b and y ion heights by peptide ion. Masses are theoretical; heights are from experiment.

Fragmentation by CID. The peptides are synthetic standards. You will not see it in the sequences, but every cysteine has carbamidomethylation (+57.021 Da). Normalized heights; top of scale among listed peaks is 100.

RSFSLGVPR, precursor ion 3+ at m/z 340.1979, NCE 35
428.262 = 100 = y4 / 374.211 = 65 = b7++ / 272.172 = 39 = y2 / 478.241 = 34 = b4 / 591.325 = 19 = b5
324.677 = 15 = b6++ / 648.346 = 15 = b6 / 296.166 = 14 = b5++ / 214.634 = 13 = y4++ / 371.240 = 13 = y3
271.176 = 8 = y5++ / 314.692 = 5 = y6++ / 175.119 = 4 = y1 / 391.209 = 3 = b3 / 541.346 = 3 = y5
239.624 = 3 = b4++ / 422.737 = 2 = b8++ / 186.124 = 2 = y3++ / 388.227 = 1 = y7++ / 136.589 = 1 = y2++
747.415 = 1 = b7 / 244.140 = 1 = b2 / 628.378 = 1 = y6 / 196.108 = 1 = b3++

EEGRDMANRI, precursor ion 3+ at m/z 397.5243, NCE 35
473.283 = 100 = y4 / 402.246 = 35 = y3 / 237.145 = 13 = y4++ / 466.740 = 11 = y8++ / 360.179 = 5 = y6++
302.665 = 4 = y5++ / 288.203 = 3 = y2 / 530.235 = 3 = b9++ / 201.627 = 2 = y3++ / 604.324 = 1 = y5
132.102 = 1 = y1 / 438.229 = 1 = y7++ / 359.645 = 1 = b6++ / 719.350 = 1 = y6 / 259.092 = 1 = b2
472.215 = 1 = b4 / 531.261 = 1 = y9++ / 236.611 = 1 = b4++ / 294.125 = 1 = b5++ / 316.114 = 1 = b3
587.242 = 1 = b5 / 718.282 = 1 = b6

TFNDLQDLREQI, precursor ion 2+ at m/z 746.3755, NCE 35
680.828 = 100 = b11++ / 545.304 = 65 = y4 / 773.415 = 37 = y6 / 1103.548 = 36 = b9 / 901.474 = 34 = y7
658.388 = 22 = y5 / 947.447 = 19 = b8 / 622.318 = 15 = y10++ / 719.336 = 14 = b6 / 1243.628 = 13 = y10
1014.558 = 12 = y8 / 591.277 = 12 = b5 / 834.363 = 12 = b7 / 1232.591 = 11 = b10 / 478.193 = 9 = b4
616.799 = 8 = b10++ / 1129.585 = 7 = y9 / 389.203 = 6 = y3 / 249.123 = 4 = b2 / 552.278 = 2 = b9++
260.160 = 2 = y2 / 363.166 = 2 = b3 / 695.852 = 2 = y11++ / 507.783 = 1 = y8++ / 1360.649 = 1 = b11
387.211 = 1 = y6++ / 565.296 = 1 = y9++ / 451.241 = 1 = y7++

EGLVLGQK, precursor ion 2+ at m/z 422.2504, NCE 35
445.277 = 100 = y4 / 332.193 = 72 = y3 / 544.345 = 11 = y5 / 329.218 = 3 = y6++ / 300.155 = 3 = b3
147.113 = 3 = y1 / 512.308 = 2 = b5 / 275.171 = 2 = y2 / 399.224 = 2 = b4 / 657.429 = 1 = y6
187.071 = 1 = b2 / 272.676 = 1 = y5++ / 697.388 = 1 = b7 / 714.451 = 1 = y7 / 357.729 = 1 = y7++
569.329 = 1 = b6 / 223.142 = 1 = y4++

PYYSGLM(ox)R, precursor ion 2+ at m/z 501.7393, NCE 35
742.355 = 100 = y6 / 492.260 = 55 = y4 / 261.123 = 31 = b2 / 579.292 = 30 = y5 / 424.187 = 25 = b3
905.419 = 13 = y7 / 453.213 = 3 = y7++ / 435.238 = 3 = y3 / 511.219 = 3 = b4 / 175.119 = 2 = y1
828.360 = 2 = b7 / 290.150 = 2 = y5++ / 322.154 = 2 = y2 / 681.324 = 1 = b6 / 568.240 = 1 = b5

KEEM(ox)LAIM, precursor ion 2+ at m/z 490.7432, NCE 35
831.428 = 100 = b7 / 718.344 = 55 = b6 / 416.218 = 33 = b7++ / 263.142 = 26 = y2 / 150.058 = 17 = y1
359.676 = 11 = b6++ / 647.307 = 8 = b5 / 334.180 = 3 = y3 / 534.223 = 3 = b4 / 447.264 = 3 = y4
387.187 = 1 = b3 / 594.299 = 1 = y5 / 258.145 = 1 = b2 / 723.342 = 1 = y6 / 324.157 = 1 = b5++

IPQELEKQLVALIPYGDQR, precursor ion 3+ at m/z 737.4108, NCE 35
681.903 = 100 = b12++ / 303.178 = 31 = y2 / 625.361 = 31 = b11++ / 710.372 = 15 = b6 / 848.426 = 10 = y7
638.289 = 8 = y5 / 368.175 = 6 = y6++ / 961.510 = 5 = y8 / 589.843 = 5 = b10++ / 1032.547 = 4 = y9
540.308 = 4 = b9++ / 581.329 = 4 = b5 / 966.525 = 4 = b8 / 897.014 = 3 = b16++ / 1079.609 = 3 = b9
468.245 = 3 = b4 / 954.527 = 2 = b17++ / 475.226 = 2 = y4 / 786.972 = 2 = b14++ / 1475.883 = 2 = b13
1018.557 = 2 = b18++ / 1178.678 = 2 = b10 / 868.503 = 2 = b15++ / 483.766 = 2 = b8++ / 1362.799 = 2 = b12
1249.715 = 2 = b11 / 424.717 = 2 = y7++ / 838.467 = 2 = b7 / 339.203 = 1 = b3 / 1000.544 = 1 = y17++
1131.616 = 1 = y10 / 566.311 = 1 = y10++ / 936.515 = 1 = y16++ / 815.452 = 1 = y14++ / 418.204 = 1 = y3
419.737 = 1 = b7++ / 481.259 = 1 = y8++ / 1244.700 = 1 = y11 / 211.144 = 1 = b2 / 738.445 = 1 = b13++
238.117 = 1 = y4++

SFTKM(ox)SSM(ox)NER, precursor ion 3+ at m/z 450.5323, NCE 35
558.245 = 100 = y9++ / 235.108 = 12 = b2 / 507.721 = 9 = y8++ / 418.204 = 8 = y3 / 565.240 = 5 = y4
443.673 = 5 = y7++ / 393.179 = 2 = b7++ / 336.155 = 1 = b3 / 370.156 = 1 = y6++ / 588.239 = 1 = b10++
283.124 = 1 = y4++ / 326.640 = 1 = y5++ / 175.119 = 1 = y1 / 306.147 = 1 = b5++ / 652.272 = 1 = y5
466.696 = 1 = b8++ / 304.162 = 1 = y2 / 631.779 = 1 = y10++ / 698.318 = 1 = b6 / 464.250 = 1 = b4
739.304 = 1 = y6 / 785.350 = 1 = b7 / 886.339 = 1 = y7 / 932.385 = 1 = b8

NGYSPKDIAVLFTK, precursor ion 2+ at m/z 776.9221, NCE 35
1131.677 = 100 = y10 / 1218.709 = 52 = y11 / 609.858 = 51 = y11++ / 1045.531 = 40 = b10 / 1158.615 = 28 = b11
508.313 = 27 = y4 / 719.901 = 27 = y13++ / 395.229 = 24 = y3 / 335.135 = 22 = b3 / 906.529 = 20 = y8
691.390 = 20 = y12++ / 1305.684 = 20 = b12 / 566.342 = 20 = y10++ / 946.463 = 18 = b9 / 791.503 = 16 = y7
762.342 = 16 = b7 / 678.419 = 13 = y6 / 607.381 = 11 = y5 / 248.160 = 10 = y2 / 517.816 = 10 = y9++
523.269 = 10 = b10++ / 703.869 = 10 = b13++ / 422.167 = 9 = b4 / 1406.731 = 9 = b13 / 1034.625 = 8 = y9
579.811 = 8 = b11++ / 875.426 = 7 = b8 / 396.255 = 4 = y7++ / 647.315 = 3 = b6 / 653.346 = 3 = b12++
1381.773 = 2 = y12 / 473.735 = 2 = b9++ / 519.220 = 1 = b5 / 453.768 = 1 = y8++ / 438.217 = 1 = b8++
1438.794 = 1 = y13

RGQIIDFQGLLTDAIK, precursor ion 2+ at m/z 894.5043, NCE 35
683.383 = 100 = b6 / 1105.625 = 71 = y10 / 1128.616 = 56 = b10 / 1457.775 = 48 = b13 / 1241.700 = 33 = b11
958.510 = 32 = b8 / 958.557 = 32 = y9 / 1015.532 = 29 = b9 / 830.452 = 29 = b7 / 830.498 = 29 = y8
1528.812 = 29 = b14 / 1641.896 = 28 = b15 / 564.812 = 20 = b10++ / 568.357 = 17 = b5 / 764.910 = 15 = b14++
729.391 = 15 = b13++ / 331.234 = 14 = y3 / 621.354 = 14 = b11++ / 508.270 = 14 = b9++ / 547.309 = 13 = y5
671.878 = 13 = b12++ / 660.393 = 12 = y6 / 1220.652 = 11 = y11 / 1342.748 = 9 = b12 / 455.272 = 6 = b4
446.261 = 6 = y4 / 821.452 = 3 = b15++ / 1333.736 = 3 = y12 / 773.477 = 3 = y7 / 1631.900 = 3 = y15
667.372 = 3 = y12++ / 342.188 = 3 = b3 / 260.197 = 2 = y2 / 479.759 = 1 = b8++ / 479.782 = 1 = y9++
1446.820 = 1 = y13 / 553.316 = 1 = y10++ / 610.830 = 1 = y11++ / 1574.879 = 1 = y14 / 415.753 = 1 = y8++
816.454 = 1 = y15++